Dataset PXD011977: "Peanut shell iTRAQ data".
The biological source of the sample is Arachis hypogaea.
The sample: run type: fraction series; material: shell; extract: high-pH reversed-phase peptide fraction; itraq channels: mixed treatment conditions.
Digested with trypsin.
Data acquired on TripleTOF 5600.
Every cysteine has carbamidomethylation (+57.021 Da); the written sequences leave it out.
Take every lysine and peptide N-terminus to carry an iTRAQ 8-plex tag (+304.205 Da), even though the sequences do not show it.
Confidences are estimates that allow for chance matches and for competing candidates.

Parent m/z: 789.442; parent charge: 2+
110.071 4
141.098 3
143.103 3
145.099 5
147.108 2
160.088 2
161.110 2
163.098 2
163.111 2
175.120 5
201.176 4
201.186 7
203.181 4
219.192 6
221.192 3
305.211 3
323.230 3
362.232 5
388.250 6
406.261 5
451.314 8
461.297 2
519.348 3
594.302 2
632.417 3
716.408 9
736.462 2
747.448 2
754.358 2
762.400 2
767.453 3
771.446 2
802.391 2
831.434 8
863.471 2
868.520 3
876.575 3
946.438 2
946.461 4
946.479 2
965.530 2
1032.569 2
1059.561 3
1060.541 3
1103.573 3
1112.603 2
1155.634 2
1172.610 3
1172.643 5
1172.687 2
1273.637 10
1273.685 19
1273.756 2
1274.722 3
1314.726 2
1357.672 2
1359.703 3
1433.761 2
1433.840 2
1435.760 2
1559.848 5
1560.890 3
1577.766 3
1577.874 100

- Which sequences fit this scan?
  TLLDDNSNLLR
Match confidence: 99%
Runners-up: nothing close

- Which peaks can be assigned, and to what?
  175.120 -> y1+ +R, 716.408 -> y6+, 831.434 -> y7+ +D, 946.461 -> y8+ +D, 1059.561 -> y9+ +L, 1172.643 -> y10+ +L, 406.261 -> b1+ +T, 519.348 -> b2+ +L, 747.448 -> b4+ +LD, 1273.637 -> b9-NH3+, 305.211 -> whole tag

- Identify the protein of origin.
  Agenet domain-containing protein (Ahy_B09g096273, A0A444XJI9), residues 280 to 290; the same sequence is also encoded elsewhere (other genes: 2).

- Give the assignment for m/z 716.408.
  m/z 716.408 is assigned as y6+, that is, the last 6 residues (NSNLLR), charge 1+.

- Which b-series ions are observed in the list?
  b1, b2 and b4.

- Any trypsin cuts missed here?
  No site was missed.